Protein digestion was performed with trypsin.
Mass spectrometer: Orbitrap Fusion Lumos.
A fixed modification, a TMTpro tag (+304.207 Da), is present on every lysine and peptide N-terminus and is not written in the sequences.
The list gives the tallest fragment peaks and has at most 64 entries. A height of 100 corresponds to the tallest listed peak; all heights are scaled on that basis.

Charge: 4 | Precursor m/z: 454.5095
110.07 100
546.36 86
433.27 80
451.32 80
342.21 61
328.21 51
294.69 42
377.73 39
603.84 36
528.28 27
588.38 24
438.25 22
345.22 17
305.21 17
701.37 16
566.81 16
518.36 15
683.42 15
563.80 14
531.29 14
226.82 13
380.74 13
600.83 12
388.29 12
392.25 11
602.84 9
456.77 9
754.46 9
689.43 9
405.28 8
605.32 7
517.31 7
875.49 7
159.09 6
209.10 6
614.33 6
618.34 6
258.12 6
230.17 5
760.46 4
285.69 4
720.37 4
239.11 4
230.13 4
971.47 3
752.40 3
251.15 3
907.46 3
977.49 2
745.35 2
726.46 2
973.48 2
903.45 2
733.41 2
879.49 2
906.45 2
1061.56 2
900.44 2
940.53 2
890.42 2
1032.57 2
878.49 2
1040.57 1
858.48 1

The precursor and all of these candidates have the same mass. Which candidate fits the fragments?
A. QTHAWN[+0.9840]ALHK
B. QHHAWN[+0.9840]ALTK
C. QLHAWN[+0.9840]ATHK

C, namely QLHAWN[+0.9840]ATHK. Per candidate, the matched b and y ions number 5 for A, 2 for B and 22 for C.

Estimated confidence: 99%
Assignments: immonium H = 110.07 | immonium W = 159.09 | int(HA) = 209.10 | int(AW-CO) = 230.13 | int(TH) = 239.11 | int(LH) = 251.15 | int(AW) = 258.12 | y2(2+) = 294.69 | tag ion = 305.21 | b3(2+) = 342.21 | y3(2+) = 345.22 | b4(2+) = 377.73 | y4(2+) = 380.74 | a1 = 405.28 | b1 = 433.27 | y5(2+) = 438.25 | y1 = 451.32 | a2 = 518.36 | b6(2+) = 528.28 | y6(2+) = 531.29 | b2 = 546.36 | b7(2+) = 563.80 | y7(2+) = 566.81 | y2 = 588.38 | b8-H2O(2+) = 605.32 | b8(2+) = 614.33 | b3 = 683.42 | y3 = 689.43 | a4 = 726.46 | b4 = 754.46 | y4 = 760.46 | y5 = 875.49 | b5 = 940.53 | y6 = 1061.56